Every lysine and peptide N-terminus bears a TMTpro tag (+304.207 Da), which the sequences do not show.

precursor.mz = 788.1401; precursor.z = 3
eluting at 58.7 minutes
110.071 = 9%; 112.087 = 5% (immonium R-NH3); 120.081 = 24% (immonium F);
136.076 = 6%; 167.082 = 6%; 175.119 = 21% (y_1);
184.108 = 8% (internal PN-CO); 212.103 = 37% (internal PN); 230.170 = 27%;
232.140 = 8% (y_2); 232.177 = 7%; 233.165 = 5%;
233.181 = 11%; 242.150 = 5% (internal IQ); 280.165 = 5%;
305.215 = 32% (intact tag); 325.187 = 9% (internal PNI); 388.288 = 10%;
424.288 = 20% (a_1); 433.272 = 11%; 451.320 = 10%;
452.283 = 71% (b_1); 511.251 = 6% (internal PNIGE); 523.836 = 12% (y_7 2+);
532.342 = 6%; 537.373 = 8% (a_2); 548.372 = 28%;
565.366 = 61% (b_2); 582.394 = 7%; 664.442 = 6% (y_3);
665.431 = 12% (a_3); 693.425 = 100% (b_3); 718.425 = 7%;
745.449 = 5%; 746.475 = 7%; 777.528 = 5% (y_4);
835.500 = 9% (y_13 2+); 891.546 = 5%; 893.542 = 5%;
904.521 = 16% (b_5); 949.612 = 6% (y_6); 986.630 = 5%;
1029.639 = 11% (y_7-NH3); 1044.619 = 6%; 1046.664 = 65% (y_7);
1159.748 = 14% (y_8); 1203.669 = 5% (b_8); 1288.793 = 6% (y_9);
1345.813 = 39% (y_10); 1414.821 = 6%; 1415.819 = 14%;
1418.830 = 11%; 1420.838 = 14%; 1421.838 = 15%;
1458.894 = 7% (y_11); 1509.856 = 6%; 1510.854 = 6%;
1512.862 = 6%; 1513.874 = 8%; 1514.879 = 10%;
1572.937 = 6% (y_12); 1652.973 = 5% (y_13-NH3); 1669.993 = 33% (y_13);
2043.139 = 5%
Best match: FIQPNIGELPTALKGR
Conf.: firm
Other contenders: n/a
Modified residues: only the fixed ones
Calculated monoisotopic mass: 2361.4029 Da
Intensity explained: 70%
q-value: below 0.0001
Protein's organism: Homo sapiens
Observed mass: 2361.398 Da

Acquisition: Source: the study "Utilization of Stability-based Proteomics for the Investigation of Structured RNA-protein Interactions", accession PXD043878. Sample organism: Homo sapiens. The sample: strain: LNCaP; material: nuclear lysate. Peptides were generated by digestion with trypsin. Instrument: Orbitrap Exploris 480, HCD.